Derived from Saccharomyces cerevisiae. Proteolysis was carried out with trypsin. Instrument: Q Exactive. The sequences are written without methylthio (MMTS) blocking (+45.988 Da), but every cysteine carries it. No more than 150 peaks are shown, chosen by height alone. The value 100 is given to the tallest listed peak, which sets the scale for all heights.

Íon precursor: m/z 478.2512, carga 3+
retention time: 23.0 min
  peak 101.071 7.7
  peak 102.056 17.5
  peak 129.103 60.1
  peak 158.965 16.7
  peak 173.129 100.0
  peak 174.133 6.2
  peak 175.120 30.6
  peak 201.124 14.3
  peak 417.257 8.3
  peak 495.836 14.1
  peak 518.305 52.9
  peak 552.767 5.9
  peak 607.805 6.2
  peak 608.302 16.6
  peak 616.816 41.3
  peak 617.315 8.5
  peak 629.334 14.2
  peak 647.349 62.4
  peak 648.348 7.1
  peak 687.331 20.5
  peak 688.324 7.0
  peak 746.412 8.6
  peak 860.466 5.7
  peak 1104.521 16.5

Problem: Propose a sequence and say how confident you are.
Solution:
1. TVKDENVETNKR [99%]

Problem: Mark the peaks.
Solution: {"175.120": "y(1)", "417.257": "y(3)", "518.305": "y(4)", "647.349": "y(5)", "746.412": "y(6)", "860.466": "y(7)", "1104.521": "y(9)", "552.767": "y(9)^2+", "616.816": "y(10)^2+", "201.124": "b(2)", "687.331": "b(6)", "629.334": "y(5)-18", "607.805": "y(10)-18^2+", "608.302": "y(10)-17^2+", "173.129": "a(2)", "102.056": "E immonium", "174.133": "a(2) 13C", "617.315": "y(10)^2+ 13C", "648.348": "y(5) 13C"}

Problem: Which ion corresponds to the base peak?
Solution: m/z 173.129 is due to a(2), that is, the first 2 residues (TV), charge 1+, minus CO.

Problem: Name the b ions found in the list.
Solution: b2 and b6.